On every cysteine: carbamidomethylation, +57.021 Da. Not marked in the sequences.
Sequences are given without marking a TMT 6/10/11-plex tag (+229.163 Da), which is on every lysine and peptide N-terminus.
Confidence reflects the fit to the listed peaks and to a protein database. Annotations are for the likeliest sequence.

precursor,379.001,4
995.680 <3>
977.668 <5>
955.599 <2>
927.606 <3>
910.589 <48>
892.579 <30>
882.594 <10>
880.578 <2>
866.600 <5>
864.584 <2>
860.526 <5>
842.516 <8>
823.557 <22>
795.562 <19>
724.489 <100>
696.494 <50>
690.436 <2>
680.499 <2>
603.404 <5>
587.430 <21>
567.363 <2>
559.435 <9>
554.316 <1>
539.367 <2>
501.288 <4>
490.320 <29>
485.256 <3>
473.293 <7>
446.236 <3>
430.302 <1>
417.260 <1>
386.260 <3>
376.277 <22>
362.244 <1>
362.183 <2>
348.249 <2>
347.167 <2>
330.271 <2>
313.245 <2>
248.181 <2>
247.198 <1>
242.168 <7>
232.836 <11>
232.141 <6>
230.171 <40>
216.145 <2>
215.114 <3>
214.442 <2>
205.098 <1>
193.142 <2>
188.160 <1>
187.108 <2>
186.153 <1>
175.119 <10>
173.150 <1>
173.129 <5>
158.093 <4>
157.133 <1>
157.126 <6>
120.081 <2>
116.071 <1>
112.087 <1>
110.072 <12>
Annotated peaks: y1 +K (376.277) | y2 +N (490.320) | y3 +L (603.404) | y4 +S (690.436) | b1 +K (587.430) | b2 +H (724.489) | b2+++ (242.168) | b3 +V (823.557) | b4 +S (910.589) | y2-NH3 (473.293) | b4-H2O (892.579) | a1 (559.435) | a2 (696.494) | a3 (795.562) | a4 (882.594) | int(VS) (187.108) | Imm-H (110.072) | cleaved tag (230.171)
Best hit: KHVSLNK (confident)
PTMs: only the fixed ones
Explained intensity: 76%
Bond coverage: 6 of 6
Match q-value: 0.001
Neutral mass: 1511.975 Da

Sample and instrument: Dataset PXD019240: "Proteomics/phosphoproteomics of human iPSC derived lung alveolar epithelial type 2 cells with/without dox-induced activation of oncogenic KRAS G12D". The sample analysed here came from Homo sapiens. The sample: strain: iPSC line with NKX2-1 GFP and SFTPC tdTomato reporters; material: iPSC-derived alveolar epithelial type 2 cells; genotype: doxycycline-inducible KRAS G12D in AAVS1; extract: whole proteome; tmt mix: doxycycline vs vehicle. For digestion, trypsin was used. Acquisition instrument: Q Exactive HF-X. Processing: isotope clusters collapsed and converted to charge 1; other peaks left as measured.